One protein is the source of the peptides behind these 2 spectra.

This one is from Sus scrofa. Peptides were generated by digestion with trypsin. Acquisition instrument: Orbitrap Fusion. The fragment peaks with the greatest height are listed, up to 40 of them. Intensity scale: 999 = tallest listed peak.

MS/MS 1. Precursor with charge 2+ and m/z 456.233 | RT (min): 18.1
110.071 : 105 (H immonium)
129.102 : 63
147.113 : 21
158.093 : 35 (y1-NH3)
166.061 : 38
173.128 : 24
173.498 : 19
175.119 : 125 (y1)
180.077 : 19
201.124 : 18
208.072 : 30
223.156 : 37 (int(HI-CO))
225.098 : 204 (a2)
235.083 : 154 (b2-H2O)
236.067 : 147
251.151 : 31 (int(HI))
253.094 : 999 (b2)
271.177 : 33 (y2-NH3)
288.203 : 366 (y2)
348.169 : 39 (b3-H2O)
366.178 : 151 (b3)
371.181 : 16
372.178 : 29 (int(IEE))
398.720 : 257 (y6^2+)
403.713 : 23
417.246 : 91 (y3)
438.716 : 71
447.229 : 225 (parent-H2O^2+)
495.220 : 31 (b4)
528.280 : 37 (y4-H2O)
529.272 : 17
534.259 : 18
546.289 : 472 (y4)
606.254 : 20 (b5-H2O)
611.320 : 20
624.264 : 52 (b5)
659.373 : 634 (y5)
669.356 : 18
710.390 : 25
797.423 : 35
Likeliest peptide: DHIEEIR (0.99)

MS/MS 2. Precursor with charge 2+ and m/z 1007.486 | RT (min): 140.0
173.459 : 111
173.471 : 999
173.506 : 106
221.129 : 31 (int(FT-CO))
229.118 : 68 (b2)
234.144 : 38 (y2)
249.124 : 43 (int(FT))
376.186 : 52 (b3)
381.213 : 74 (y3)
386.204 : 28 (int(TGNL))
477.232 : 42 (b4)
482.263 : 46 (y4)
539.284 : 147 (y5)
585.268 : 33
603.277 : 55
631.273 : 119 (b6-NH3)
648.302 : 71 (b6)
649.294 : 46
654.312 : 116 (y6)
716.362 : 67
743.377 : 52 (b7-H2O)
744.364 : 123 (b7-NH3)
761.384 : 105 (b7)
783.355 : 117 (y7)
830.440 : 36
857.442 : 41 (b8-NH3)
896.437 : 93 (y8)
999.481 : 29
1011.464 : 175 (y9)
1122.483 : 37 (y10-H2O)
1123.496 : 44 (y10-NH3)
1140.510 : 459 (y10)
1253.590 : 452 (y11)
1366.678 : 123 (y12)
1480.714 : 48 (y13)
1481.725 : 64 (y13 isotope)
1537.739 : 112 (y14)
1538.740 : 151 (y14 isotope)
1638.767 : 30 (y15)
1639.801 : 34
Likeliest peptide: LDFTGNLIEDIEDGTFSK (0.99)

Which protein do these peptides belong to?
Mimecan (OGN, A0A8D0X3E2).

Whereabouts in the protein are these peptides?
LDFTGNLIEDIEDGTFSK (148-165), DHIEEIR (265-271).

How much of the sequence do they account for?
Sequence coverage: 25/298 residues, 8%.